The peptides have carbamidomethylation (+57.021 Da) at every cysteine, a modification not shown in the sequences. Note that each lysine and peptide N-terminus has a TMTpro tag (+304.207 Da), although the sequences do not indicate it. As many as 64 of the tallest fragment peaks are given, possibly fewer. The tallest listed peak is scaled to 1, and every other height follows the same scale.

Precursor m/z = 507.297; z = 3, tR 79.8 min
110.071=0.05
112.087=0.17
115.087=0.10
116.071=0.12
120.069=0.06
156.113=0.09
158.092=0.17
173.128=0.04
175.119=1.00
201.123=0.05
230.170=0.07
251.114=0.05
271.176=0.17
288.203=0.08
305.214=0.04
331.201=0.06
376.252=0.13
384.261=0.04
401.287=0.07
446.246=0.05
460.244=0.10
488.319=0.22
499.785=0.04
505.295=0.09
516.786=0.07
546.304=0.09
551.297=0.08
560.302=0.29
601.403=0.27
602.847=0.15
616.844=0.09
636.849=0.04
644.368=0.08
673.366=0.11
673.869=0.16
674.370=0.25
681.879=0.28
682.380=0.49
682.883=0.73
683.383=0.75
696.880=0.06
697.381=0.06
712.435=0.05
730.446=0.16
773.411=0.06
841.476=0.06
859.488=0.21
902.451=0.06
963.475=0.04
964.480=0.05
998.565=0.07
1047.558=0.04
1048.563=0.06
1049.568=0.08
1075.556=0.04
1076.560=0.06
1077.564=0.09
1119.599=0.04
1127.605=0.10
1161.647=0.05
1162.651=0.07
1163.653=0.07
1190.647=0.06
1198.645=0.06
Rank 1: AEREELSLLR
Confidence: confident, 99%
Taxon: Homo sapiens | Order not shown by the fragments: none
Ions assigned:
112.087,immonium R-NH3
158.092,y1-NH3
173.128,int LS-CO
175.119,y1
201.123,int LS
271.176,y2-NH3
288.203,y2
305.214,intact tag
331.201,b3++
376.252,b1
384.261,y3-NH3
401.287,y3
460.244,b5++
488.319,y4
499.785,y8-NH3++
505.295,b2
516.786,b6++
551.297,b7-H2O++
560.302,b7++
601.403,y5
616.844,b8++
644.368,b3-NH3
712.435,y6-H2O
730.446,y6
773.411,b4-NH3
841.476,y7-H2O
859.488,y7
902.451,b5-NH3
998.565,y8-NH3
1119.599,b7
1127.605,y9-NH3

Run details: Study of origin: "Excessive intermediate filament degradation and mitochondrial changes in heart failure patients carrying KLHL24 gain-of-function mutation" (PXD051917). The biological material was derived from Homo sapiens. Cleaved with trypsin. Run on Orbitrap Exploris 480, fragmented with HCD.